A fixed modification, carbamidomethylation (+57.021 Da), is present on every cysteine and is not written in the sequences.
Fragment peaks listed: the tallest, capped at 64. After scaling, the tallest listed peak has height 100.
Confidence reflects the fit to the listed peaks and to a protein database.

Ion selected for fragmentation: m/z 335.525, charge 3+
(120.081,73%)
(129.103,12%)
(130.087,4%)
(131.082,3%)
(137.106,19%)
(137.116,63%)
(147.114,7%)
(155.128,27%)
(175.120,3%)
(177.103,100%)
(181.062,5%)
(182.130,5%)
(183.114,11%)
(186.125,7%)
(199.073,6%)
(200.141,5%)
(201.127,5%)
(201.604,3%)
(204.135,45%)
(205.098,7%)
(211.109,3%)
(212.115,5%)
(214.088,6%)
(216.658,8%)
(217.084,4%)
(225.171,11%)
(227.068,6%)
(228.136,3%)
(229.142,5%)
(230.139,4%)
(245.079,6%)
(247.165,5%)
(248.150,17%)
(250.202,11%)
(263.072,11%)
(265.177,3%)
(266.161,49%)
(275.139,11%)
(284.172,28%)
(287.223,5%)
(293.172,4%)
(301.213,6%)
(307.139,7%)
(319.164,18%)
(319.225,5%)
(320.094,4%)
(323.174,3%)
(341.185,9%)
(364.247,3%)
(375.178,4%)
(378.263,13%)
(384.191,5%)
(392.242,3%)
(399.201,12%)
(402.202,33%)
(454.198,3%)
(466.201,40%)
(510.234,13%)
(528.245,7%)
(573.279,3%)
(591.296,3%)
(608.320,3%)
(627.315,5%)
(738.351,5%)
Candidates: {"LK[Label:13C(6)15N(2)]QVEDEK[Label:13C(6)15N(2)]": 0.99}
Calculated monoisotopic mass: 1003.5521 Da | Share of listed intensity explained: 21% | Cleavages seen: 6 of 7 | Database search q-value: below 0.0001 | Protein's organism: Homo sapiens | Measured neutral mass: 1003.553 Da
Assignments: y1+ = 155.13, y2+ = 284.17, y3+ = 399.20, y4+ = 528.25, y5+ = 627.32, b2+ = 250.20, b3+ = 378.26, y2-H2O+ = 266.16, y4-H2O+ = 510.23, y6-NH3+ = 738.35, int(K[Label:13C(6)15N(2)]QV) = 364.25

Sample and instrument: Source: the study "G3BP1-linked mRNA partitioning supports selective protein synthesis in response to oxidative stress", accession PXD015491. Taxonomy: Homo sapiens. Sample conditions: strain: PC-3; material: cells; extract: streptavidin pull-down of APEX-biotinylated proteins; silac mix: light empty-vector APEX control and heavy APEX-G3BP1. Digested with trypsin. Instrument: Orbitrap Fusion Lumos, HCD.